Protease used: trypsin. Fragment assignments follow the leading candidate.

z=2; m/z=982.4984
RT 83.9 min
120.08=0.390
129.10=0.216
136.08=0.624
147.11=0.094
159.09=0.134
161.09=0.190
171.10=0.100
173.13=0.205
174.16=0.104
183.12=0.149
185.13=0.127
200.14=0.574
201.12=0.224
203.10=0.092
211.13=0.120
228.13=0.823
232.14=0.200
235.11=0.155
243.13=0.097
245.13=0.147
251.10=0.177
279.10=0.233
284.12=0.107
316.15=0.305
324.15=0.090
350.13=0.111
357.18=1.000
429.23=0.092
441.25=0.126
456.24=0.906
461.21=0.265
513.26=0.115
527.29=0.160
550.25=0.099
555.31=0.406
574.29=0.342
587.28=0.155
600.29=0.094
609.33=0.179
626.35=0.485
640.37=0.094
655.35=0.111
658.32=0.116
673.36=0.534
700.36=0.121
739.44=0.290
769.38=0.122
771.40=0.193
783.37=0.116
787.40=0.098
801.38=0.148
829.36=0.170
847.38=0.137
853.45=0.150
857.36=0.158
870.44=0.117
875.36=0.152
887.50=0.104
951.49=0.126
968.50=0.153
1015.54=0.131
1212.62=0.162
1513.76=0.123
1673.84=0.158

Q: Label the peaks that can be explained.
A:
* 161.09 = y2
* 324.15 = y3
* 228.13 = b2
* 357.18 = b3
* 456.24 = b4
* 555.31 = b5
* 626.35 = b6
* 739.44 = b7
* 968.50 = b9
* 1212.62 = b11
* 609.33 = b6-NH3
* 951.49 = b9-NH3
* 200.14 = a2
* 235.11 = internal YA
* 243.13 = internal IE
* 245.13 = internal PF
* 251.10 = internal DY-CO
* 279.10 = internal DY
* 316.15 = internal TVD
* 350.13 = internal DYA
* 429.23 = internal ITVD
* 120.08 = imm. F
* 136.08 = imm. Y

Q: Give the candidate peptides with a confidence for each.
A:
1. NIEVVAINDPFITVDYAA (99%)